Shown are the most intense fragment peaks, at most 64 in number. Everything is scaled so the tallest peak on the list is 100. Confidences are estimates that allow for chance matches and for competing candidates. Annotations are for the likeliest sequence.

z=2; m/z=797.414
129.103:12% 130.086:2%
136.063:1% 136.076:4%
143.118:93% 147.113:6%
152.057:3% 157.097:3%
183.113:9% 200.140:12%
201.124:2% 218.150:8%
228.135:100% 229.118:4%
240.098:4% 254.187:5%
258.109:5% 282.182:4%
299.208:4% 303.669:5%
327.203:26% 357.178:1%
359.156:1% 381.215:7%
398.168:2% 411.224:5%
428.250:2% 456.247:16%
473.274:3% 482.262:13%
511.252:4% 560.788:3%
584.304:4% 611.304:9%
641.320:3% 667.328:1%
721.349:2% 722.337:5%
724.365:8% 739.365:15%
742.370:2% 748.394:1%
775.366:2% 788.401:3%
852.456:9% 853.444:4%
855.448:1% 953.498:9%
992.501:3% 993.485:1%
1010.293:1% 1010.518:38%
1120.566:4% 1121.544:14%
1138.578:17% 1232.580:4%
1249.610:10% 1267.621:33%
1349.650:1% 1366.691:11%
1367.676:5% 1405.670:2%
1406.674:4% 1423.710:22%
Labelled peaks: 147.113 -> y1 +K, 218.150 -> y2 +A, 381.215 -> y3 +Y, 482.262 -> y4 +T, 611.304 -> y5 +E, 739.365 -> y6 +Q, 852.456 -> y7 +I, 953.498 -> y8 +T, 1010.518 -> y9 +G, 1138.578 -> y10 +Q, 1267.621 -> y11 +E, 1366.691 -> y12 +V, 1423.710 -> y13 +G, 228.135 -> b2 +[Carbamidomethyl]-IG, 327.203 -> b3 +V, 456.247 -> b4 +E, 584.304 -> b5 +Q, 742.370 -> b7 +GT, 129.103 -> y1-H2O, 130.086 -> y1-NH3, 201.124 -> y2-NH3, 721.349 -> y6-H2O, 722.337 -> y6-NH3, 992.501 -> y9-H2O, 993.485 -> y9-NH3, 1120.566 -> y10-H2O, 1121.544 -> y10-NH3, 560.788 -> y10-H2O^2, 1249.610 -> y11-H2O, 1349.650 -> y12-NH3, 1406.674 -> y13-NH3, 724.365 -> b7-H2O, 143.118 -> a1, 200.140 -> a2, 299.208 -> a3, 428.250 -> a4, 788.401 -> parent-H2O^2, 157.097 -> internal GV, 229.118 -> internal VE, 240.098 -> internal EQ-H2O, 258.109 -> internal EQ, 357.178 -> internal VEQ, 359.156 -> internal QET, 136.076 -> Imm-Y
Possible identities:
- [Carbamidomethyl]-IGVEQGTIQETYAK, 85%
Bond coverage: 13 of 13; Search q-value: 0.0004; Observed mass: 1592.813 Da; Stretches of unproven order: none

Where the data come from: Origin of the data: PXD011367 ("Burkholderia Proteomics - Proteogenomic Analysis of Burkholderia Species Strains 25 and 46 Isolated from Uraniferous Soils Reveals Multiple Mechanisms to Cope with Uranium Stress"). The sample derives from Burkholderia sp. H5.7(2011). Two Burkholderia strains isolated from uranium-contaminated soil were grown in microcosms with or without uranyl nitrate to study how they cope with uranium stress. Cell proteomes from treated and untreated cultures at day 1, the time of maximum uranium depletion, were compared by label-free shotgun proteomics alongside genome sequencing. Cleaved with trypsin. Data acquired on Q Exactive.